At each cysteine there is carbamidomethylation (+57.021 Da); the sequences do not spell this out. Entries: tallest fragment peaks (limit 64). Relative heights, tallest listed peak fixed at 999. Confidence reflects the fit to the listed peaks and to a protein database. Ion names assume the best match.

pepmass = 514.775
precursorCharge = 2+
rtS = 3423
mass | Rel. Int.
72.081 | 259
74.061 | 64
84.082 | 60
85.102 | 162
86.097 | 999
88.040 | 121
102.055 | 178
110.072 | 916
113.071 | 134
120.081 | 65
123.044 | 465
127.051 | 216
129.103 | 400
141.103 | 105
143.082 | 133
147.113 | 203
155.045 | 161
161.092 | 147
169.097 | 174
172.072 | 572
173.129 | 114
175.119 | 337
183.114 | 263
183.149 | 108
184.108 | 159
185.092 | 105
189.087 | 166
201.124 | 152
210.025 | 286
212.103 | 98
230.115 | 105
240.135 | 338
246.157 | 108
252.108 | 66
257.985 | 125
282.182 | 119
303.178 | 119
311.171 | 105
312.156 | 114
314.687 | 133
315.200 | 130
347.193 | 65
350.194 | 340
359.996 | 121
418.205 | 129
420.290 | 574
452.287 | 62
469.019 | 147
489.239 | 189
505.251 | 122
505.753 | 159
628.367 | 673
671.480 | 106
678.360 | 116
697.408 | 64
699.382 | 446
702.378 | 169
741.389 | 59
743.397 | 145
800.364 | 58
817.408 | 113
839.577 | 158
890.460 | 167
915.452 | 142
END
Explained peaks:
175.119	y1
303.178	y3
418.205	y4
489.239	y5
699.382	y7
350.194	y7^2
915.452	y9
201.124	b2
183.114	b2-18
312.156	b3-18
173.129	a2
282.182	internal-PLA
86.097	imm(L/I)
88.040	imm(D)
102.055	imm(E)
Candidates, best first: {"ISEPLADAGR": "confident"}
Modified residues: none | Matched intensity: 29% | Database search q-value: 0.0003 | Source protein: 5-formyltetrahydrofolate cyclo-ligase (PA5228, Q9HTW2) | Order not fixed by the main ion series: P4-L5, A8-G9

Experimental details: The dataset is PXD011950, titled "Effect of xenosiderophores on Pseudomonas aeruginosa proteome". The biological source of the sample is Pseudomonas aeruginosa PAO1. Conditions of this sample: strain: PAO1; material: cell lysate; medium: iron-starvation medium. Proteolysis: trypsin. What were the spectra measured on? Q Exactive.